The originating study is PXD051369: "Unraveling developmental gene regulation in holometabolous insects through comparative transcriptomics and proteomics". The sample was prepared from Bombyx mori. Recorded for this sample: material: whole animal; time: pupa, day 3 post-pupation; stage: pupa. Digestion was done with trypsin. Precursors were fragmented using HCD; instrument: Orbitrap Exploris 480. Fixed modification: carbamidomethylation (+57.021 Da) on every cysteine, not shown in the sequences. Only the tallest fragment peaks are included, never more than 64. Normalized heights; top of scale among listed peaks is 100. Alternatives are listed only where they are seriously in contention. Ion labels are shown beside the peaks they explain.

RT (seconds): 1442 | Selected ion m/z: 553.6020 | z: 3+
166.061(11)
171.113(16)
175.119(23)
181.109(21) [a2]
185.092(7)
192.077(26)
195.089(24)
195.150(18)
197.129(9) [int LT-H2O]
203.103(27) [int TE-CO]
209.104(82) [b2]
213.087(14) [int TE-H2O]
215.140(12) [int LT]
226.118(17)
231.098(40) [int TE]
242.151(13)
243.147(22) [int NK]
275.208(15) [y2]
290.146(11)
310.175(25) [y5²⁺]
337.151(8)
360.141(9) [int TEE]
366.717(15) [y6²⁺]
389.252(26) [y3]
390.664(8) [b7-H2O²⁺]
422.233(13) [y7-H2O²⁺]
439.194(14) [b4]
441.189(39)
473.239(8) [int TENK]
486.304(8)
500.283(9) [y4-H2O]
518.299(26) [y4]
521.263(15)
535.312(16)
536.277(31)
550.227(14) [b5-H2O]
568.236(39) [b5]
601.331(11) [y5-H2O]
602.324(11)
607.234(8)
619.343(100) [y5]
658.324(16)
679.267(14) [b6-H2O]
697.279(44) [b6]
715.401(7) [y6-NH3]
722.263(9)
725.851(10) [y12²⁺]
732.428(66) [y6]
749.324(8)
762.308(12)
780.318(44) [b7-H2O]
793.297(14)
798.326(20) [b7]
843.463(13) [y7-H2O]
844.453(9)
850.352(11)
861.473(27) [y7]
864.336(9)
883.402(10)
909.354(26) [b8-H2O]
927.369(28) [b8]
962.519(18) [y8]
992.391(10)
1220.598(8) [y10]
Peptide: AHTEEETELTENKK (99%)
Mods: none; Molecular formula: C68H111N19O29; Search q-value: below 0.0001; Organism: Bombyx mori; Precursor neutral mass: 1657.784 Da; Stretches of unproven order: A1-H2, T3-E4